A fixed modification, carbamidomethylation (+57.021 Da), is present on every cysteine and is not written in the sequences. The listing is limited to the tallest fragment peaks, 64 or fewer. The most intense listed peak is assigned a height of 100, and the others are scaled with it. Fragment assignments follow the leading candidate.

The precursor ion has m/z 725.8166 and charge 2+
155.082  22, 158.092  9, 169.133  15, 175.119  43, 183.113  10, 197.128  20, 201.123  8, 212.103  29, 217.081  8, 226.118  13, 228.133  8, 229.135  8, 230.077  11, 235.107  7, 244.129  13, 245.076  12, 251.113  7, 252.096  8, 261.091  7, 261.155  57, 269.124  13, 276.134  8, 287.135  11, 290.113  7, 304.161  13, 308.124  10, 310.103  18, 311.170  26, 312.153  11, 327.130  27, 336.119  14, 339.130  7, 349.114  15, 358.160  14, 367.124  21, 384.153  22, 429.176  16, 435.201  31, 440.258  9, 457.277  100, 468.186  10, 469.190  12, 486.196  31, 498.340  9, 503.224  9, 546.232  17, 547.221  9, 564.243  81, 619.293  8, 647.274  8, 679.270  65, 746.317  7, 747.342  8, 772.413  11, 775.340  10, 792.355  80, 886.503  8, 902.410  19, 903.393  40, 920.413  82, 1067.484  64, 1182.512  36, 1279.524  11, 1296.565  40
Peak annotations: y1 +R (175.119), y2 +E (304.161), y3 +M (435.201), y4 +E (564.243), y5 +D (679.270), y6 +L (792.355), y7 +Q (920.413), y8 +F (1067.484), y9 +D (1182.512), y10 +N (1296.565), b2 +GP (155.082), b3 +N (269.124), b4 +D (384.153), y1-NH3 (158.092), y2-NH3 (287.135), y4-H2O (546.232), y4-NH3 (547.221), y7-H2O (902.410), y7-NH3 (903.393), y10-NH3 (1279.524), b3-H2O (251.113), b3-NH3 (252.096), b4-NH3 (367.124), int PN (212.103), int DE-CO (217.081), int ND (230.077), int DE (245.076), int EM (261.091), int FQ (276.134), int PND (327.130), int LDE (358.160)
Rank 1: GPNDFQLDEMER [99%]
Mods: none; Molecular formula: C60H91N17O23S; Error: -0.5 ppm; Matched intensity: 62%; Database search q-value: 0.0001; Source protein: T-complex protein 1 subunit alpha (MMYC01_207172, A0A175VZS3); Organism: Madurella mycetomatis; Neutral mass: 1449.619 Da; Residues the ladder does not order: G1-P2

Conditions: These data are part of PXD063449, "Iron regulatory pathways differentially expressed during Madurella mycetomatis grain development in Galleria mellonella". The specimen is from Madurella mycetomatis. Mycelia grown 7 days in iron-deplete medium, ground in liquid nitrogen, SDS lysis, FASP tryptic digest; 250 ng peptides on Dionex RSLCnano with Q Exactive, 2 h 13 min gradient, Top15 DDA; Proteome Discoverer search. Sample details: strain: MM55; material: mycelia; treatment: iron limitation; time: 7 days; medium: iron-deplete yeast nitrogen base with glucose and glutamine, pH 6.5; extract: SDS lysate, FASP tryptic digest. Digestion of the proteins employed trypsin. Acquired on Q Exactive with HCD.